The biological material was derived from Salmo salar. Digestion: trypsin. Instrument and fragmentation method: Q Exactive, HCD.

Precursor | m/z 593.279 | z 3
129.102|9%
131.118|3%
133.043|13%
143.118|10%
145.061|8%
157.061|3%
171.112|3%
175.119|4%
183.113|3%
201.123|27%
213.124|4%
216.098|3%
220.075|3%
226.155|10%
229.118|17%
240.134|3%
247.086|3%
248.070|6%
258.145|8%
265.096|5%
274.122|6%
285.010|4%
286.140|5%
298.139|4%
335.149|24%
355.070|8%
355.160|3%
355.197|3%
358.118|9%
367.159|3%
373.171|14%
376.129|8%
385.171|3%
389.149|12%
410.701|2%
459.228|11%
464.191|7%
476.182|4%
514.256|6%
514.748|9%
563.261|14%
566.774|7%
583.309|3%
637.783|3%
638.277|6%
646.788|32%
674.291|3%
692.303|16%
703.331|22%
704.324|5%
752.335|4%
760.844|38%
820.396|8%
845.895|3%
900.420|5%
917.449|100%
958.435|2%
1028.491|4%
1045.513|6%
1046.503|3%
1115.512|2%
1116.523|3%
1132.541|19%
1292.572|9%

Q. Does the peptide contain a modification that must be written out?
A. Yes, the following: carbamidomethylation on C6 and carbamidomethylation on C14.

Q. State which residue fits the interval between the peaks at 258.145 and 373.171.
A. The spacing comes out at 115.026. That corresponds to aspartate (D), residue mass 115.027.

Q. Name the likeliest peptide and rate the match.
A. SGIDIC[+57.0215]SQPKEVEC[+57.0215]R (near certain, 99%)

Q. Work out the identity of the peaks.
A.
y1	175.119
y2	335.149
y3	464.191
y4	563.261
y5	692.303
y6	820.396
y6++	410.701
y7	917.449
y7++	459.228
y8	1045.513
y9	1132.541
y9++	566.774
y10	1292.572
y10++	646.788
y11++	703.331
y12++	760.844
y14++	845.895
b2	145.061
b3	258.145
b4	373.171
b9	958.435
y5-H2O	674.291
y7-NH3	900.420
y8-NH3	1028.491
y8-H2O++	514.256
y8-NH3++	514.748
y9-NH3	1115.512
y10-H2O++	637.783
y10-NH3++	638.277
y12-NH3++	752.335
b3-H2O	240.134
b4-H2O	355.160
internal GI-CO	143.118
internal GI	171.112
internal ID-CO	201.123
internal SQ	216.098
internal C[+57.0215]S-CO	220.075
internal PK	226.155
internal ID	229.118
internal C[+57.0215]S	248.070
internal IC[+57.0215]	274.122
internal GID	286.140
internal PKE	355.197
internal C[+57.0215]SQ-H2O	358.118
internal C[+57.0215]SQ	376.129
internal DIC[+57.0215]	389.149
internal DIC[+57.0215]S	476.182
internal PKEVE	583.309
C(cam) immonium	133.043
y9-NH3 M+1	1116.523

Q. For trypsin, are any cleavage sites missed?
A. Missed sites: 1, after K10.